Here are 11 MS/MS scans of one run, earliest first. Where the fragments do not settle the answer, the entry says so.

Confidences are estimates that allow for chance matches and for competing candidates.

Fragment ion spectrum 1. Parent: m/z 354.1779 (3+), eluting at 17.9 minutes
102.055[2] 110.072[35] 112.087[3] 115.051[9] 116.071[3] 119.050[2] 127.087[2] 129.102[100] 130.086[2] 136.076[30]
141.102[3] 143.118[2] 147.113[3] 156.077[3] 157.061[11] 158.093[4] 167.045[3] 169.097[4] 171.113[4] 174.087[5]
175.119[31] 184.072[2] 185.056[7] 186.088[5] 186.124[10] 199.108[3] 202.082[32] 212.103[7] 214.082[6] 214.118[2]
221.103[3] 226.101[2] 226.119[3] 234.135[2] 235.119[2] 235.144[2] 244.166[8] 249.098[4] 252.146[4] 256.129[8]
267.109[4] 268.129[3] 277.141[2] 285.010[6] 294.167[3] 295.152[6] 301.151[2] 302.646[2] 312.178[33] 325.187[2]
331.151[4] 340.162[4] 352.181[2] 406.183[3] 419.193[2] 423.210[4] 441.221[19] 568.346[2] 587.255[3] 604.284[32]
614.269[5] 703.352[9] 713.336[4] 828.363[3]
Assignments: 102.055 (imm(E)), 110.072 (imm(H)), 112.087 (imm(R-NH3)), 129.102 (a1), 136.076 (imm(Y)), 158.093 (y1-NH3), 174.087 (int(SN-CO)), 175.119 (y1), 184.072 (int(SN-H2O)), 186.124 (int(NV-CO)), 202.082 (int(SN)), 214.118 (int(NV)), 226.119 (b2-H2O), 249.098 (int(EH-H2O)), 267.109 (int(EH)), 294.167 (y2-H2O), 295.152 (y2-NH3), 301.151 (int(SNV)), 302.646 (y4++), 312.178 (y2), 340.162 (b3-H2O), 352.181 (y5++), 423.210 (y3-H2O), 441.221 (y3), 587.255 (y4-NH3), 604.284 (y4), 703.352 (y5)
Best hit: [Carbamidomethyl]-VSNVYEHR
Certainty: 70%
Other candidates: other (30%)

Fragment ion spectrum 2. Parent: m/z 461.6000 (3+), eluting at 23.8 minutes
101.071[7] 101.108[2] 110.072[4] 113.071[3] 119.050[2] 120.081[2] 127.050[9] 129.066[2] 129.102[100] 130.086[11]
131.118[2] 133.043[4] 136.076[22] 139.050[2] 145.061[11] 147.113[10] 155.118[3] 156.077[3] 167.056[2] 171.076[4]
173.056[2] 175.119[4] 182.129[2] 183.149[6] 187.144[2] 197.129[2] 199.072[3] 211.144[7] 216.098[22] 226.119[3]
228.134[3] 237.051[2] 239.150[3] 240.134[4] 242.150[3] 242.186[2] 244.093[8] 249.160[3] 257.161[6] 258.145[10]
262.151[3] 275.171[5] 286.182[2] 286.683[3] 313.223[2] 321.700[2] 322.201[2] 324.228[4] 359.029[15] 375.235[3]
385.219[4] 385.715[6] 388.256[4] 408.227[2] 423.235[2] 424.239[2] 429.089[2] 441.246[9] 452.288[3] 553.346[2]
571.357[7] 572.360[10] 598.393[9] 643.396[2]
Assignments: none made
Best hit: no reliable match

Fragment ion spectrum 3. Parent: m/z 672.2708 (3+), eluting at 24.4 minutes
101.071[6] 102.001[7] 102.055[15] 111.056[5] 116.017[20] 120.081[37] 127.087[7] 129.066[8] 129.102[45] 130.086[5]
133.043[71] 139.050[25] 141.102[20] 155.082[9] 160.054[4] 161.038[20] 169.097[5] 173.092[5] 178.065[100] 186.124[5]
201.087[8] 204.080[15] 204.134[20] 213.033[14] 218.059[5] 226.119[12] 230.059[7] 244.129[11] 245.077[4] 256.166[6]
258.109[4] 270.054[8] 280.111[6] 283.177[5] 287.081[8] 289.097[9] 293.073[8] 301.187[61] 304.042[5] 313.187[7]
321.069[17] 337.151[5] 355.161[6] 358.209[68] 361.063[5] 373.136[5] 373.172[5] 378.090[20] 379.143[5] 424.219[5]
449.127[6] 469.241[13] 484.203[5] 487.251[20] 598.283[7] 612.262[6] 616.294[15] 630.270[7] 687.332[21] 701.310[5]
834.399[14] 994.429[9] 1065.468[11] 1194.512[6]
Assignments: none made
Best hit: none found

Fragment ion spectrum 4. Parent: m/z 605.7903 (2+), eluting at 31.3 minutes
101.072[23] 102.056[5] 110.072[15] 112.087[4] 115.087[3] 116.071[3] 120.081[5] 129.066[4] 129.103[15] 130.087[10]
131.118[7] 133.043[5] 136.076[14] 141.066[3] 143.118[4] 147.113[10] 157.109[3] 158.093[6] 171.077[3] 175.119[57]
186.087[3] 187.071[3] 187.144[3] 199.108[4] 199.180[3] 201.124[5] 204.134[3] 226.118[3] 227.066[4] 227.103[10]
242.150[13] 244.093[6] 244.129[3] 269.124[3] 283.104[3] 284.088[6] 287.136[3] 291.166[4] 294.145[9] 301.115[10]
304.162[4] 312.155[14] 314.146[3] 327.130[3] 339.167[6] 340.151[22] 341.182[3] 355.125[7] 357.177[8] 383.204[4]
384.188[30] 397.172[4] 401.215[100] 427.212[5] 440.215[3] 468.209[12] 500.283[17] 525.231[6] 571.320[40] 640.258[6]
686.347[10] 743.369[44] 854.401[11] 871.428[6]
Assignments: 101.072 (imm(Q)), 102.056 (a1), 112.087 (imm(R-NH3)), 157.109 (y1-H2O), 158.093 (y1-NH3), 175.119 (y1), 186.087 (int(QG)), 187.071 (int(DA)), 199.108 (int(PE-CO)), 227.066 (b2), 227.103 (int(PE)), 242.150 (int(LQ)), 244.093 (int(GDA)), 287.136 (y2-NH3), 301.115 (int(QGD)), 304.162 (y2), 312.155 (a3), 339.167 (int(D[Dehydrated]LQ)), 340.151 (b3), 383.204 (y3-H2O), 384.188 (y3-NH3), 401.215 (y3), 427.212 (y8-H2O++), 440.215 (a4), 468.209 (b4), 500.283 (y4), 525.231 (b5), 571.320 (y5), 640.258 (b6), 686.347 (y6), 743.369 (y7), 854.401 (y8-NH3), 871.428 (y8)
Best hit: ED[Dehydrated]LQGDAVPER
Certainty: 65%
Other candidates: E[Dehydrated]DLQGDAVPER (20%)
Too few site-determining ions to place the modification firmly.

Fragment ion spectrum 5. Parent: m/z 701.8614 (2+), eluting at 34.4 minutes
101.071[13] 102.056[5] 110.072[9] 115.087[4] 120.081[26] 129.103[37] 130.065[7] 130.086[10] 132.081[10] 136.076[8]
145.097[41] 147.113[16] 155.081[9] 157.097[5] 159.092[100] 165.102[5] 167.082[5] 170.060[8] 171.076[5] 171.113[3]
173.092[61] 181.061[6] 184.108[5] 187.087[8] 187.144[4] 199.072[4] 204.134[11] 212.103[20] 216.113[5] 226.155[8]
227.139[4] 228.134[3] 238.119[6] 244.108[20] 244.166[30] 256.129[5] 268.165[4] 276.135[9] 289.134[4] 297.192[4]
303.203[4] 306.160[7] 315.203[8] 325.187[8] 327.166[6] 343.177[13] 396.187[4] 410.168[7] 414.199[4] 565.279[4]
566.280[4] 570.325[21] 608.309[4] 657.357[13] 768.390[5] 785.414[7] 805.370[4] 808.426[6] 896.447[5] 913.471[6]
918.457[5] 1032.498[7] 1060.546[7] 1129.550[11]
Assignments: 101.071 (imm(Q)), 120.081 (imm(F)), 129.103 (a2), 130.086 (y1-NH3), 145.097 (int(TA-CO)), 147.113 (y1), 155.081 (int(PG)), 157.097 (b2), 159.092 (imm(W)), 173.092 (int(TA)), 216.113 (int(GW-CO)), 226.155 (y2-H2O), 227.139 (y2-NH3), 238.119 (int(PGT-H2O)), 244.108 (int(GW)), 244.166 (y2), 256.129 (int(PGT)), 276.135 (int(FQ)), 297.192 (y3-H2O), 315.203 (y3), 327.166 (int(PGTA)), 343.177 (b3), 570.325 (y6), 657.357 (y7), 768.390 (y8-NH3), 785.414 (y8), 896.447 (y9-NH3), 913.471 (y9), 1060.546 (y10)
Best hit: VGWFQQSPGTAPK
Certainty: 75%
Other candidates: other (25%)

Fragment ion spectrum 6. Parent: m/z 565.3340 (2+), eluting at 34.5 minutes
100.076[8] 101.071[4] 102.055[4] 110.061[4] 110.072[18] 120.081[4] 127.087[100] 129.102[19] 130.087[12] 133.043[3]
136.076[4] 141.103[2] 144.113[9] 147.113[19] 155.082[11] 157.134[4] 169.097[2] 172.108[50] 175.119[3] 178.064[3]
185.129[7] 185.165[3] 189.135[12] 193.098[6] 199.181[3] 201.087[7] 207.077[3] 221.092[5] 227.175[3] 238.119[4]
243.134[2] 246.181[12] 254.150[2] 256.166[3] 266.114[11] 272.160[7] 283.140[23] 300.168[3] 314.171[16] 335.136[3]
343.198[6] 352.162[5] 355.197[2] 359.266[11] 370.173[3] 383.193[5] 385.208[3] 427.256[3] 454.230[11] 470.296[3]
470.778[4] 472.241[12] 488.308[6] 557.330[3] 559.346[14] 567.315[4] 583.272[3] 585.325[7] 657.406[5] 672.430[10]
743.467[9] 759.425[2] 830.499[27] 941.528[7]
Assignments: 101.071 (imm(Q)), 102.055 (imm(E)), 129.102 (y1-H2O), 130.087 (y1-NH3), 144.113 (a1), 147.113 (y1), 172.108 (b1), 246.181 (y2), 254.150 (int(SAL-H2O)), 256.166 (int(ALA)), 272.160 (int(SAL)), 283.140 (b2-NH3), 300.168 (b2), 314.171 (int(LAE)), 343.198 (int(SALA)), 359.266 (y3), 370.173 (b3-NH3), 385.208 (int(ALAE)), 427.256 (int(LAEL)), 470.296 (y4-H2O), 470.778 (y9-H2O++), 488.308 (y4), 559.346 (y5), 672.430 (y6), 743.467 (y7), 830.499 (y8), 941.528 (y9-NH3)
Best hit: [Carbamyl]-KQSALAELVK
Certainty: 90%
Bond coverage: 9 of 9
From protein: Albumin (ALB, P35747)

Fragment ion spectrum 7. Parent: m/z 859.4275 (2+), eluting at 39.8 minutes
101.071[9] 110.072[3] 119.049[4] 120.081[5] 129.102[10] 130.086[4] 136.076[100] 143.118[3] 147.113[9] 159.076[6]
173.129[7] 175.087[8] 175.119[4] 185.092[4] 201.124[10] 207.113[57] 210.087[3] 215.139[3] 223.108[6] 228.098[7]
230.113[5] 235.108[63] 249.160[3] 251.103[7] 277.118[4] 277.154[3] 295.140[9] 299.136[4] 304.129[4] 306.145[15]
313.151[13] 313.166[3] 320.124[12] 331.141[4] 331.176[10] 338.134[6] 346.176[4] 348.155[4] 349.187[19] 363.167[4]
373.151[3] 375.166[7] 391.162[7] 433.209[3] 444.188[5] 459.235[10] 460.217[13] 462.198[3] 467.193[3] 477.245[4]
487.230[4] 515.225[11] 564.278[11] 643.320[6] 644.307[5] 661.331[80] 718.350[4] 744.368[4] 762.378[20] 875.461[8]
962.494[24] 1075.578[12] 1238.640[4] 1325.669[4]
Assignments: 101.071 (imm(Q)), 129.102 (y1-H2O), 130.086 (y1-NH3), 136.076 (imm(Y)), 147.113 (y1), 159.076 (int(AS)), 173.129 (int(LS-CO)), 185.092 (int(PS)), 201.124 (int(LS)), 207.113 (a2), 215.139 (int(LT)), 223.108 (int(SY-CO)), 230.113 (int(AAS)), 235.108 (b2), 249.160 (int(YL-CO)), 251.103 (int(SY)), 277.154 (int(YL)), 295.140 (int(PSQ-H2O)), 306.145 (b3), 313.151 (int(PSQ)), 320.124 (int(SSY-H2O)), 331.141 (int(QW[Oxidation])), 331.176 (y2-H2O), 338.134 (int(SSY)), 349.187 (y2), 375.166 (b4-H2O), 459.235 (y3-H2O), 460.217 (y3-NH3), 462.198 (b5-H2O), 477.245 (y3), 515.225 (int(PSQW[Oxidation])), 564.278 (y4), 643.320 (y5-H2O), 644.307 (y5-NH3), 661.331 (y5), 744.368 (y6-H2O), 762.378 (y6), 875.461 (y7), 962.494 (y8), 1075.578 (y9), 1238.640 (y10), 1325.669 (y11)
Best hit: YAASSYLSLTPSQW[Oxidation]K
Certainty: 90%
Bond coverage: 13 of 14
From protein: Immmunoglobulin lambda light chain variable region (IGL, A0A0A1E6M0)

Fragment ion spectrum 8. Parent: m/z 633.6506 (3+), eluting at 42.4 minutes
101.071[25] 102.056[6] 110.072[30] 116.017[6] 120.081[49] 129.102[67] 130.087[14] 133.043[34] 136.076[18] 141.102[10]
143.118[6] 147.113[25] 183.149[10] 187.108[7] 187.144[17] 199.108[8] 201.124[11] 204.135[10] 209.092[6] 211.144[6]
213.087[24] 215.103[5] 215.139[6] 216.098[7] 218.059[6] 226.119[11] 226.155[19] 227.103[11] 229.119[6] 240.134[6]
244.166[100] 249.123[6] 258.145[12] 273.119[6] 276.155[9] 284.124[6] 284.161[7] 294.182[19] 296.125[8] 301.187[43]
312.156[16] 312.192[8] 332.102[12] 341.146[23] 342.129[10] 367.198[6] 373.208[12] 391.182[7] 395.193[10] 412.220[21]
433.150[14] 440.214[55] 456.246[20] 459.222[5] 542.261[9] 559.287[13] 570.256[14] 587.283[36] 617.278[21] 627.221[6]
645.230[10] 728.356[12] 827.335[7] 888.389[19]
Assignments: 101.071 (a1), 120.081 (imm(F)), 129.102 (y1-H2O), 130.087 (y1-NH3), 133.043 (imm(C(cam))), 147.113 (y1), 226.119 (b2), 226.155 (y2-H2O), 244.166 (y2), 273.119 (int(GNT)), 294.182 (int(PLT-H2O)), 312.156 (int(PDV)), 312.192 (int(PLT)), 332.102 (int(C[Carbamidomethyl]GN)), 341.146 (b3), 412.220 (a4), 433.150 (int(C[Carbamidomethyl]GNT)), 440.214 (b4), 456.246 (y4), 459.222 (int(PDVF)), 559.287 (a5), 587.283 (b5), 728.356 (y7), 888.389 (y8)
Best hit: [Carbamidomethyl]-APDVFPLTIC[Carbamidomethyl]GNTPDPK
Certainty: 75%
Other candidates: other (25%)

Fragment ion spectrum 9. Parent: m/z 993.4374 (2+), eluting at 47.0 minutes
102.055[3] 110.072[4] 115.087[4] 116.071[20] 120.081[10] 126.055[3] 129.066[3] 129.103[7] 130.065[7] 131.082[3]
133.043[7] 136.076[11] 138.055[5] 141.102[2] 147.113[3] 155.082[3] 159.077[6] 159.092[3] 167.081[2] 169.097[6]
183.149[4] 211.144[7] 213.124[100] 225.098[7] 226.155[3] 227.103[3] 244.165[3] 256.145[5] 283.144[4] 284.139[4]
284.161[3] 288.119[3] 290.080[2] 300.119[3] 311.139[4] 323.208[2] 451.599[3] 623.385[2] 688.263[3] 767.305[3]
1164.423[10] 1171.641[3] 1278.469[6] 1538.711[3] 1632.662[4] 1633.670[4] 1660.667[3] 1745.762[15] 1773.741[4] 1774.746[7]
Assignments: 102.055 (imm(E)), 116.071 (y1), 131.082 (a2), 133.043 (imm(C(cam))), 141.102 (int(PA-CO)), 155.082 (int(PG)), 159.077 (b2), 159.092 (imm(W)), 169.097 (int(PA)), 183.149 (int(LP-CO)), 211.144 (int(LP)), 213.124 (y2), 256.145 (int(PW-CO)), 284.139 (int(PW)), 288.119 (b3), 290.080 (int(EC[Carbamidomethyl])), 1164.423 (b11), 1278.469 (b12), 1538.711 (y14), 1632.662 (a15), 1633.670 (a15 isotope), 1660.667 (b15), 1745.762 (a16), 1773.741 (b16), 1774.746 (b16 isotope)
Best hit: SAEC[Carbamidomethyl]PGPAQEDNPWVLPP with a sodium ion in place of a proton (+21.982 Da) (unlocalised)
Certainty: 40%
Other candidates: other (60%)

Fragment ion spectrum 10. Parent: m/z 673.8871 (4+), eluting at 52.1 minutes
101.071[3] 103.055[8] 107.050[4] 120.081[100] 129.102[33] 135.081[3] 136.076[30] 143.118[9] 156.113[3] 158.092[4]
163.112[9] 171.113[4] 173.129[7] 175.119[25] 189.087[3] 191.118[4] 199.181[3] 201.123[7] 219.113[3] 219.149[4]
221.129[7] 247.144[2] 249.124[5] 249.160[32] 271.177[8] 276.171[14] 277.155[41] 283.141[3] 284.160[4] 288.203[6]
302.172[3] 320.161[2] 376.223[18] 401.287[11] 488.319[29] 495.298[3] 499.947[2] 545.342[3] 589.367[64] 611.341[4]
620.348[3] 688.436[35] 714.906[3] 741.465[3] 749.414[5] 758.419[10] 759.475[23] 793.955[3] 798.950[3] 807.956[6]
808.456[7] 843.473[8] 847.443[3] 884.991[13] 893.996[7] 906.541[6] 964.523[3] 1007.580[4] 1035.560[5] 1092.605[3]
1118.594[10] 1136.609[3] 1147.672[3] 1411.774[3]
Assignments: 101.071 (imm(Q)), 120.081 (imm(F)), 136.076 (imm(Y)), 143.118 (int(VA-CO)), 158.092 (y1-NH3), 171.113 (int(VA)), 173.129 (int(VT-CO)), 175.119 (y1), 189.087 (int(TS)), 191.118 (int(FA-CO)), 201.123 (int(VT)), 219.113 (int(FA)), 219.149 (int(VF-CO)), 221.129 (int(TF-CO)), 247.144 (int(VF)), 249.124 (int(TF)), 249.160 (a2), 271.177 (y2-NH3), 276.171 (int(FK)), 277.155 (b2), 283.141 (int(PGQ)), 284.160 (int(TSL-H2O)), 288.203 (y2), 302.172 (int(TSL)), 320.161 (int(ATF)), 376.223 (b3), 401.287 (y3), 488.319 (y4), 495.298 (y9-H2O++), 589.367 (y5), 611.341 (y17+++), 688.436 (y6), 714.906 (b12++), 741.465 (y7-H2O), 749.414 (b13-H2O++), 758.419 (b13++), 759.475 (y7), 798.950 (b14-H2O++), 807.956 (b14++), 808.456 (b14++ isotope), 843.473 (b15++), 884.991 (b16-H2O++), 893.996 (b16++), 906.541 (y8), 1007.580 (y9), 1411.774 (b12-NH3)
Best hit: YLVFKPLREPGQSVATFAVTSLLR
Certainty: 75%
Other candidates: other (25%)

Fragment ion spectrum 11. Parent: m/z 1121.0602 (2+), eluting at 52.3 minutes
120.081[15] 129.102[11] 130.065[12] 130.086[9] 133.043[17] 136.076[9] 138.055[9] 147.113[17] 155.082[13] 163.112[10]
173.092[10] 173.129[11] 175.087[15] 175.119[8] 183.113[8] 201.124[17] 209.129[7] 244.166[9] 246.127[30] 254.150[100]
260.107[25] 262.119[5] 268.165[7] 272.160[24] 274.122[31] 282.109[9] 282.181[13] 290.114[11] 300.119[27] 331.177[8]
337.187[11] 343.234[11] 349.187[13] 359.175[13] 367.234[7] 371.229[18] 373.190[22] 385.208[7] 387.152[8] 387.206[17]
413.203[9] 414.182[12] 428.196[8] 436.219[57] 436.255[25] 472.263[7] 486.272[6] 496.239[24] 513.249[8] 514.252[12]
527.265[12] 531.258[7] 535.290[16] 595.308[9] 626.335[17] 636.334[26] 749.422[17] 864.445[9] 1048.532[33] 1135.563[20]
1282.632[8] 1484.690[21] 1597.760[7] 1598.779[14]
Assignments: 120.081 (imm(F)), 129.102 (y1-H2O), 130.086 (y1-NH3), 133.043 (imm(C(cam))), 147.113 (y1), 155.082 (b2-H2O), 173.092 (b2), 173.129 (int(TV-CO)), 183.113 (int(TV-H2O)), 201.124 (int(TV)), 244.166 (a3), 246.127 (int(C[Carbamidomethyl]L-CO)), 254.150 (b3-H2O), 260.107 (int(VC[Carbamidomethyl])), 262.119 (int(SW[Oxidation]-CO)), 272.160 (b3), 274.122 (int(C[Carbamidomethyl]L)), 282.109 (int(PSD-H2O)), 290.114 (int(SW[Oxidation])), 300.119 (int(PSD)), 331.177 (y2-H2O), 343.234 (a4), 349.187 (y2), 359.175 (int(VVC[Carbamidomethyl])), 371.229 (b4), 373.190 (int(VC[Carbamidomethyl]L)), 387.152 (int(SPSD)), 387.206 (int(C[Carbamidomethyl]LI)), 413.203 (int(PSDL)), 436.219 (y3), 472.263 (int(VVC[Carbamidomethyl]L)), 486.272 (int(VC[Carbamidomethyl]LI)), 513.249 (b5-H2O), 514.252 (int(PSDLT)), 531.258 (b5), 535.290 (y4), 626.335 (b6-H2O), 636.334 (y5), 749.422 (y6), 864.445 (y7), 1048.532 (y9), 1135.563 (y10), 1282.632 (y11), 1484.690 (y13)
Best hit: ATVVC[Carbamidomethyl]LISDFSPSDLTVSW[Oxidation]K
Certainty: 90%
Bond coverage: 15 of 19

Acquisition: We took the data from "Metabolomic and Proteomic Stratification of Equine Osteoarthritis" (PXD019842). The sample derives from Equus caballus. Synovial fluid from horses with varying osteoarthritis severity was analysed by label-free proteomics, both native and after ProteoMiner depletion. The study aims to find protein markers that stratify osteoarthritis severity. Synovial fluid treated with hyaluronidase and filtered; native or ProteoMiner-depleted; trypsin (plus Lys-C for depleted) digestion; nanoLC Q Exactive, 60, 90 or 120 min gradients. Proteolysis was carried out with trypsin. Spectra were acquired on Q Exactive.